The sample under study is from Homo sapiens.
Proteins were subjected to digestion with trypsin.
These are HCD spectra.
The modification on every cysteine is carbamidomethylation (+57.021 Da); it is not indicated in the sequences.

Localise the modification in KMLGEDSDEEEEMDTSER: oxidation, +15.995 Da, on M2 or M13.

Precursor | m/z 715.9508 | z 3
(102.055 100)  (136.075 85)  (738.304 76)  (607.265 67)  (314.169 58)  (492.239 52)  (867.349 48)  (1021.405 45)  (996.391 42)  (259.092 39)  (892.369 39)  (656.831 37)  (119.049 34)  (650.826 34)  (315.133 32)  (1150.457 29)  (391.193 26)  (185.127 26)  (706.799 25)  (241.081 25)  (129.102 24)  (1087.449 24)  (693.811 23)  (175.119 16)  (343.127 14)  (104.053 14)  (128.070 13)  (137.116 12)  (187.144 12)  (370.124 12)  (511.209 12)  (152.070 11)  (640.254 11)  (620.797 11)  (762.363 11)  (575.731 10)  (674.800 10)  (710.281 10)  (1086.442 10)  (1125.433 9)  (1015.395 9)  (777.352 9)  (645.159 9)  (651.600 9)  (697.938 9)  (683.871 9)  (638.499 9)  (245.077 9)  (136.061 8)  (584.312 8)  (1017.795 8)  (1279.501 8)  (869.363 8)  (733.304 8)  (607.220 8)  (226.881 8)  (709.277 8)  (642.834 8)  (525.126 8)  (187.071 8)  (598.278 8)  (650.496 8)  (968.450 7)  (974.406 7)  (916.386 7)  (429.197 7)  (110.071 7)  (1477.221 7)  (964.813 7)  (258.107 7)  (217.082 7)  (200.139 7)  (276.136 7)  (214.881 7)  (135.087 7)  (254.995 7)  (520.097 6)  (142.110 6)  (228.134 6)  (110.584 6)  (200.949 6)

Localized to M2: KM(+15.99)LGEDSDEEEEMDTSER. The ion evidence from y6 at 738.304, y7 at 867.349 and b9 at 1021.405 matches a modified M2 and not a modification on M13.

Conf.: 99%
Annotation: 175.119 (y1), 391.193 (y3), 492.239 (y4), 607.265 (y5), 738.304 (y6), 867.349 (y7), 996.391 (y8), 1125.433 (y9), 276.136 (b2), 892.369 (b8), 1021.405 (b9), 511.209 (b9 2+), 1150.457 (b10), 575.731 (b10 2+), 1279.501 (b11), 640.254 (b11 2+), 710.281 (precursor-NH3 3+), 102.055 (imm. E), 104.053 (imm. M)